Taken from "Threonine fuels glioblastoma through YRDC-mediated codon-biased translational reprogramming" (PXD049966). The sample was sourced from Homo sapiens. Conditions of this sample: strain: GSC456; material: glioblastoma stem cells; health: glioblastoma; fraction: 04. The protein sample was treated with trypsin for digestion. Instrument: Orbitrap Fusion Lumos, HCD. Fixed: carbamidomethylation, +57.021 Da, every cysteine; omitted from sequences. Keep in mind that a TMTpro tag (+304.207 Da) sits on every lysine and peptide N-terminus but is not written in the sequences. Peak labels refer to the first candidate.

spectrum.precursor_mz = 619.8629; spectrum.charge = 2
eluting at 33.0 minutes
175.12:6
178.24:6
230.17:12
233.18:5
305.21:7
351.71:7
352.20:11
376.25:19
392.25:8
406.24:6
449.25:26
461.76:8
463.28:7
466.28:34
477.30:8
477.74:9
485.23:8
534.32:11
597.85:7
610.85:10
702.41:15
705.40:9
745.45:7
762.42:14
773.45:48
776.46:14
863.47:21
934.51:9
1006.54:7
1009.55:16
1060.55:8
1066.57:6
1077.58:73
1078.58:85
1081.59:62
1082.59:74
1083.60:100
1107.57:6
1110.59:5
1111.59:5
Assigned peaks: 175.12: y1 | 305.21: whole tag | 352.20: y3-NH3 | 376.25: b1 | 449.25: y4-NH3 | 466.28: y4 | 477.30: b2 | 534.32: b3 | 610.85: parent-H2O^2 | 702.41: b5 | 705.40: y7 | 745.45: a6 | 762.42: y8 | 773.45: b6 | 863.47: y9
Possible identities: {"ATGPAAPPPR": 0.99}
PTMs: only the fixed ones | Chemical formula: C49[13C]7H92N14[15N]2O15 | Calculated monoisotopic mass: 1237.7104 Da | Precursor mass error: +0.7 ppm | Matched intensity: 31% | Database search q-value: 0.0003 | Source protein: Synemin (SYNM, O15061) | Location: 170-179